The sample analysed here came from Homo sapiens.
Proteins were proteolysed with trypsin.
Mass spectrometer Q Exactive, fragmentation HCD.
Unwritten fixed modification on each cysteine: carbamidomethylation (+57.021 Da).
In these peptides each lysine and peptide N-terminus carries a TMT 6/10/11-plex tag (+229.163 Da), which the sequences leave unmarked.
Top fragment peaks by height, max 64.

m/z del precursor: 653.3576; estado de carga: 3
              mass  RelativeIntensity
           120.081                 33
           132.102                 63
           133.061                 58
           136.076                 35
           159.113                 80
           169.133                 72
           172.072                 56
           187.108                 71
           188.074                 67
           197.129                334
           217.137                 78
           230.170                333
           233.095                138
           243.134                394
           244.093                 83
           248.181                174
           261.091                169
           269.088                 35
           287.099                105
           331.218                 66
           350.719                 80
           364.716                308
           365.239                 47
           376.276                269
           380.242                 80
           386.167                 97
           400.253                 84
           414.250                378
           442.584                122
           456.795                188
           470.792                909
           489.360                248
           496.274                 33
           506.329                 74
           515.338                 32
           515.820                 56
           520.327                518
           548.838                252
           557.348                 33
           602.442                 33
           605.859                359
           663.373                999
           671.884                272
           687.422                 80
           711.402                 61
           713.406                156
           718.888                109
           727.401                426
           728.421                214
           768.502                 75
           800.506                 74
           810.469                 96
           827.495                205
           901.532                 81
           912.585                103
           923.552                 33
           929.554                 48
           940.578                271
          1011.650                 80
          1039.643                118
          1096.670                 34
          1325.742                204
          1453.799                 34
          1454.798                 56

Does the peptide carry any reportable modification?
Nope.

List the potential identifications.
RVNEVIVGNDQLMEI [0.99]

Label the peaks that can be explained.
b10++: 663.373
b6++: 470.792
b7++: 520.327
b11++: 727.401
y2-H2O+: 243.134
b5++: 414.250
b9++: 605.859
tag ion: 230.170
b4++: 364.716
b6+: 940.578
b8++: 548.838
b4+: 728.421
b5+: 827.495
b10+: 1325.742
internal ME: 261.091
internal ME-CO: 233.095
b7+: 1039.643
b11-NH3++: 718.888
internal GND: 287.099
a6+: 912.585
internal VGND: 386.167
b5-NH3+: 810.469
internal NE: 244.093
a7+: 1011.650
y1+: 132.102
b4-NH3+: 711.402
internal GN: 172.072
b11+ iso1: 1454.798
b11+: 1453.799
b8+: 1096.670
b6-NH3+: 923.552